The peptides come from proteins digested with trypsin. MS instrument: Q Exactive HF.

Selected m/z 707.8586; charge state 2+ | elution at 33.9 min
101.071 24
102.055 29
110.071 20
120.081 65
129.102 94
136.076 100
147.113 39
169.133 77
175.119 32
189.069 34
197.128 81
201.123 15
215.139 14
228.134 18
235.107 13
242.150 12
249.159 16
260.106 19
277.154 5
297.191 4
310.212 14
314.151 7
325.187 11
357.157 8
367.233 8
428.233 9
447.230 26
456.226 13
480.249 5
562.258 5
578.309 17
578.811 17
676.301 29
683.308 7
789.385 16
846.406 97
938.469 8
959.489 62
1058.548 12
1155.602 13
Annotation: [(175.119, "y(1) +R"), (447.230, "y(5)"), (562.258, "y(6) +D"), (676.301, "y(7) +N"), (789.385, "y(8) +I"), (846.406, "y(9) +G"), (959.489, "y(10) +I"), (480.249, "y(10)^2+"), (1058.548, "y(11) +V"), (1155.602, "y(12) +P"), (578.309, "y(12)^2+"), (189.069, "b(2) +MG"), (260.106, "b(3) +A"), (357.157, "b(4) +P"), (456.226, "b(5) +V"), (428.233, "a(5)"), (310.212, "int. PVI"), (325.187, "int. GAPV"), (367.233, "int. PVIG"), (578.811, "y(12)^2+ isotope")]
Peptide: MGAPVIGINDSGGAR [99%]
Monoisotopic mass: 1413.7034 Da | Mass error: -0.6 ppm | Share of listed intensity explained: 41% | Bond coverage: 10 of 14 | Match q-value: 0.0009 | Measured neutral mass: 1413.703 Da | Order taken from the database: M1-G2, S11-A14